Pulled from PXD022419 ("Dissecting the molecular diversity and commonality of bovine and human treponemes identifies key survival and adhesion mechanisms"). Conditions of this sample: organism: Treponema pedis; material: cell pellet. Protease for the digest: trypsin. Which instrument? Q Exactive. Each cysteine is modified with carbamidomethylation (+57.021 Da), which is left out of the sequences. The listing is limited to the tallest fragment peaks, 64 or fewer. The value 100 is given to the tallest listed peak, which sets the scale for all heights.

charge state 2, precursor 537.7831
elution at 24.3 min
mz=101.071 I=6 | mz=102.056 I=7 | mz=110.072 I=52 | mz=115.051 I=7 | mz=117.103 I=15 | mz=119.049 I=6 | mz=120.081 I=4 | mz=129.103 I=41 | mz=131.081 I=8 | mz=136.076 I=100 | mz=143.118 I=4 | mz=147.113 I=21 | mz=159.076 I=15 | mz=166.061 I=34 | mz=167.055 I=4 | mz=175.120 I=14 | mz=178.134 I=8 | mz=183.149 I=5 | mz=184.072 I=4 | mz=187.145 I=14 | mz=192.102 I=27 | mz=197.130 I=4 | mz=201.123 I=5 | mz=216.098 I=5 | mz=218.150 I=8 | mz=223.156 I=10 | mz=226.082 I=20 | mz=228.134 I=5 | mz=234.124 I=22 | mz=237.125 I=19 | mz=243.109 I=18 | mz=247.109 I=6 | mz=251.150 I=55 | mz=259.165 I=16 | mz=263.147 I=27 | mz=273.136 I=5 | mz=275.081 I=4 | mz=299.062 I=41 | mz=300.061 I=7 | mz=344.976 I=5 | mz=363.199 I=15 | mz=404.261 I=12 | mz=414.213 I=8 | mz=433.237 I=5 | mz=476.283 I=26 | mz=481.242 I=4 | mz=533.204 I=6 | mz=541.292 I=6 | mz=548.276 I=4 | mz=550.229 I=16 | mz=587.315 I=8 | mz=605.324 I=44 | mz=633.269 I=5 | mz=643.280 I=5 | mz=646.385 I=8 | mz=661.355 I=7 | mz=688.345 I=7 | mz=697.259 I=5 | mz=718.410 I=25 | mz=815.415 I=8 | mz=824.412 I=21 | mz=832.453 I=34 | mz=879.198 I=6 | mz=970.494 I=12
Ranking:
1. NQNIEITSR (99%)
Formula: C43H75N15O17 | Explained intensity: 22% | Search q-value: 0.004 | From protein: NHL repeat-containing protein (TPE_1926, S5ZVR2) | Protein positions: 398-406 | Observed mass: 1073.552 Da
What each peak is: 175.120 y1 +R, 363.199 y3 +TS, 476.283 y4 +I, 605.324 y5 +E, 718.410 y6 +I, 832.453 y7 +N, 243.109 b2 +NQ, 587.315 y5-H2O, 226.082 b2-NH3, 101.071 imm(Q), 102.056 imm(E)